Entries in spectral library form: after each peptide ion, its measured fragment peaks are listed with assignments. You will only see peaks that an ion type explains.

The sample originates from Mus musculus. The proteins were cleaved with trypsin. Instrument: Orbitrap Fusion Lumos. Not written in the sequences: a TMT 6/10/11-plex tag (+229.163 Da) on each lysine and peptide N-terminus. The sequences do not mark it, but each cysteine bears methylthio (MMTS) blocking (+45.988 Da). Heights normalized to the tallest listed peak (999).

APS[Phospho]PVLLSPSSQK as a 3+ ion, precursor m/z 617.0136
157.097 , 116 [int(SP-CO)]; 167.082 , 69 [int(SP-H2O)]; 185.092 , 115 [int(SP)]; 201.123 , 81 [int(LS)]; 230.170 , 563 [intact tag]; 273.212 , 89 [a1+]; 301.207 , 292 [b1+]; 376.276 , 679 [y1+];
388.229 , 370 [y5++]; 431.745 , 67 [y6++]; 467.281 , 396 [b3-H3PO4+]; 487.308 , 107 [y2-NH3+]; 504.334 , 251 [y2+]; 564.335 , 58 [b4-H3PO4+]; 565.259 , 98 [b3+]; 591.366 , 435 [y3+];
663.403 , 275 [b5-H3PO4+]; 678.398 , 425 [y4+]; 733.385 , 145 [a5+]; 757.440 , 68 [y5-H2O+]; 761.379 , 601 [b5+]; 775.451 , 999 [y5+]; 776.489 , 148 [b6-H3PO4+]; 846.468 , 63 [a6+];
862.482 , 435 [y6+]; 874.464 , 353 [b6+]; 975.568 , 126 [y7+]; 987.548 , 59 [b7+]; 1056.568 , 83 [b8-H2O+]
Conf.: 99%

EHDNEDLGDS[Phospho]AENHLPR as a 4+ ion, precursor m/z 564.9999
110.071 , 280 [imm H]; 175.119 , 176 [y1+]; 248.639 , 410 [b2++]; 255.145 , 85 [y2-NH3+]; 261.661 , 167 [y4++]; 272.172 , 850 [y2+]; 306.153 , 561 [b3++]; 318.682 , 109 [y5++];
331.218 , 62 [a1+]; 354.661 , 151 [b4-NH3++]; 359.213 , 378 [b1+]; 363.174 , 634 [b4++]; 385.256 , 478 [y3+]; 418.722 , 81 [y7++]; 419.183 , 103 [b5-NH3++]; 427.695 , 384 [b5++];
453.233 , 293 [y8-H3PO4++]; 468.277 , 97 [a2+]; 476.204 , 164 [b6-H2O++]; 476.696 , 509 [b6-NH3++]; 485.209 , 999 [b6++]; 496.271 , 365 [b2+]; 510.746 , 155 [y9-H3PO4++]; 522.314 , 295 [y4+];
539.257 , 536 [y10-H3PO4++]; 541.751 , 69 [b7++]; 570.262 , 76 [b8++]; 595.799 , 228 [y11-H3PO4++]; 611.298 , 362 [b3+]; 636.357 , 324 [y5+]; 653.313 , 104 [y12-H3PO4++]; 662.286 , 86 [b10-H3PO4++];
725.341 , 109 [b4+]; 765.400 , 168 [y6+]; 836.436 , 101 [y7+]; 905.458 , 67 [y8-H3PO4+]; 952.384 , 94 [b6-NH3+]; 969.409 , 208 [b6+]; 1020.484 , 109 [y9-H3PO4+]; 1077.506 , 250 [y10-H3PO4+]
Conf.: 99%

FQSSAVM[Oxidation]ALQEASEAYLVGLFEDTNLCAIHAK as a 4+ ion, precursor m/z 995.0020
110.071 , 111 [imm H]; 120.081 , 282 [imm F]; 136.076 , 190 [imm Y]; 201.088 , 92 [int(EA)]; 230.170 , 339 [intact tag]; 240.098 , 109 [int(QE-H2O)]; 242.150 , 89 [int(LQ)]; 258.108 , 266 [int(QE)];
270.109 , 96 [int(EAS-H2O)]; 270.181 , 92 [int(LVG)]; 288.119 , 182 [int(EAS)]; 329.146 , 273 [int(QEA)]; 371.192 , 120 [int(LQE)]; 376.276 , 742 [y1+]; 447.313 , 692 [y2+]; 505.297 , 130 [b2+];
584.372 , 999 [y3+]; 679.361 , 178 [b4+]; 697.456 , 371 [y4+]; 750.398 , 638 [b5+]; 768.493 , 261 [y5+]; 818.905 , 192 [y12++]; 821.475 , 117 [a6+]; 849.466 , 840 [b6+];
903.958 , 275 [y14++]; 917.489 , 576 [y6+]; 932.505 , 275 [b7-CH4SO+]; 953.489 , 129 [y15++]; 1010.034 , 86 [y16++]; 1030.574 , 265 [y7+]; 1067.540 , 734 [b8+]; 1116.631 , 87 [b9-CH4SO+];
1117.635 , 97 [b9-CH4SO+ 13C]; 1144.615 , 158 [y8+]; 1180.626 , 831 [b9+]; 1308.680 , 100 [b10+]; 1489.739 , 115 [y11+]
Conf.: 99%

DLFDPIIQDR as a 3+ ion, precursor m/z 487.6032
120.081 , 236 [imm F]; 158.092 , 36 [y1-NH3+]; 175.119 , 215 [y1+]; 183.149 , 174 [int(PI-CO)]; 185.092 , 38 [int(DP-CO)]; 211.144 , 52 [int(PI)]; 213.087 , 12 [int(DP)]; 230.170 , 55 [intact tag];
242.150 , 46 [int(IQ)]; 244.093 , 18 [int(QD)]; 263.103 , 31 [int(FD)]; 273.119 , 36 [y2-NH3+]; 290.146 , 47 [y2+]; 324.228 , 13 [int(PII)]; 345.197 , 293 [b1+]; 357.177 , 14 [int(IQD)];
371.216 , 49 [y6++]; 400.194 , 18 [y3-H2O+]; 401.178 , 73 [y3-NH3+]; 418.205 , 226 [y3+]; 430.286 , 128 [a2+]; 458.281 , 491 [b2+]; 514.262 , 31 [y4-NH3+]; 531.288 , 828 [y4+];
577.355 , 84 [a3+]; 605.350 , 269 [b3+]; 644.372 , 260 [y5+]; 702.366 , 27 [b4-H2O+]; 720.376 , 999 [b4+]; 724.399 , 15 [y6-NH3+]; 741.425 , 246 [y6+]; 817.429 , 90 [b5+];
856.452 , 11 [y7+]; 902.517 , 20 [a6+]; 930.513 , 30 [b6+]
Conf.: 99%